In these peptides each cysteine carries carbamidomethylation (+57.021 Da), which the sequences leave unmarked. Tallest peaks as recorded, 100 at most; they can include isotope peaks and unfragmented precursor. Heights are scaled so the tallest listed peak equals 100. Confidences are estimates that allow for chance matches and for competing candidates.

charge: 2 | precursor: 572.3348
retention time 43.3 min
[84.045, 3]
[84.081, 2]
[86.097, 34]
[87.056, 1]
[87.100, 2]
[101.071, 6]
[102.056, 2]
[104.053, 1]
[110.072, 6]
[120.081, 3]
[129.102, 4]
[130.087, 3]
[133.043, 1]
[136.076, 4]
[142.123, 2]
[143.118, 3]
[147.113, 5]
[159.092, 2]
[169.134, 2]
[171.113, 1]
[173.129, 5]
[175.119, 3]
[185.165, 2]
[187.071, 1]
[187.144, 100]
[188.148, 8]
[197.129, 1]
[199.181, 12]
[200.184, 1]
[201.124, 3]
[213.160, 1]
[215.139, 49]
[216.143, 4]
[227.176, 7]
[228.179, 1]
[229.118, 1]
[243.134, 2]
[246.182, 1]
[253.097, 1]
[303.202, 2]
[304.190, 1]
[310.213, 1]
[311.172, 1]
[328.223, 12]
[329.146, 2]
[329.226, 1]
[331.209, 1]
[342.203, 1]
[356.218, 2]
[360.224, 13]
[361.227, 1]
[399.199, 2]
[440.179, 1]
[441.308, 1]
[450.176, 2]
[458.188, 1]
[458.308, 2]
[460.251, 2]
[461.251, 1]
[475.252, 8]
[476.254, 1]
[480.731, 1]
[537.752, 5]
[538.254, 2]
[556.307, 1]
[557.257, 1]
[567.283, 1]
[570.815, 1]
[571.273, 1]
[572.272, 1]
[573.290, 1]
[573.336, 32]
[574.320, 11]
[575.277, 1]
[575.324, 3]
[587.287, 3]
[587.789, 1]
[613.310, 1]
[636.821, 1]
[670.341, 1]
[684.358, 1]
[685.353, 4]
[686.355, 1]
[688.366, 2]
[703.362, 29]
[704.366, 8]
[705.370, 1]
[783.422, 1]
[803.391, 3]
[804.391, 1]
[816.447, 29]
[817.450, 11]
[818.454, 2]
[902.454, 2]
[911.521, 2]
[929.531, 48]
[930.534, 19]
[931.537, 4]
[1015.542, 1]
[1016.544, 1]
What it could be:
#1 TILLEVDGGVK (0.99)
Modified residues: none | Chemical formula: C51H90N12O17 | Calculated monoisotopic mass: 1142.6547 Da | Error: +0.3 ppm | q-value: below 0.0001 | Residues whose order the peaks leave open: T1-I2
Peak annotations: 84.045 (imm(E-H2O)) | 84.081 (imm(K-NH3)) | 86.097 (imm(L/I)) | 87.100 (imm(L/I) isotope) | 102.056 (imm(E)) | 129.102 (y1-H2O) | 130.087 (y1-NH3) | 147.113 (y1) | 187.144 (a2) | 188.148 (a2 isotope) | 197.129 (b2-H2O) | 199.181 (internal IL-CO) | 200.184 (internal IL-CO isotope) | 201.124 (internal EV-CO) | 215.139 (b2) | 216.143 (b2 isotope) | 227.176 (internal IL) | 228.179 (internal IL isotope) | 229.118 (internal EV) | 243.134 (internal LE) | 246.182 (y2) | 303.202 (y3) | 310.213 (b3-H2O) | 328.223 (b3) | 329.146 (internal VDGG) | 329.226 (b3 isotope) | 342.203 (internal LEV) | 356.218 (internal LLE) | 360.224 (y4) | 361.227 (y4 isotope) | 441.308 (b4) | 475.252 (y5) | 476.254 (y5 isotope) | 556.307 (y6-H2O) | 574.320 (y6) | 575.324 (y6 isotope) | 685.353 (y7-H2O) | 686.355 (y7-H2O isotope) | 703.362 (y7) | 704.366 (y7 isotope) | 705.370 (y7 2nd isotope) | 816.447 (y8) | 817.450 (y8 isotope) | 818.454 (y8 2nd isotope) | 911.521 (y9-H2O) | 929.531 (y9) | 930.534 (y9 isotope) | 931.537 (y9 2nd isotope)

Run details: Species sampled: Cupriavidus necator H16. The sample: strain: H16 (DSM 428); genome: GCA_000009285.2; material: whole cells; setting: chemostat steady state; medium: minimal medium, ammonium limitation (fructose carbon source); dilution rate: 0.20 per hour. Enzymatic digestion was performed using trypsin. These are HCD spectra acquired on Q Exactive HF.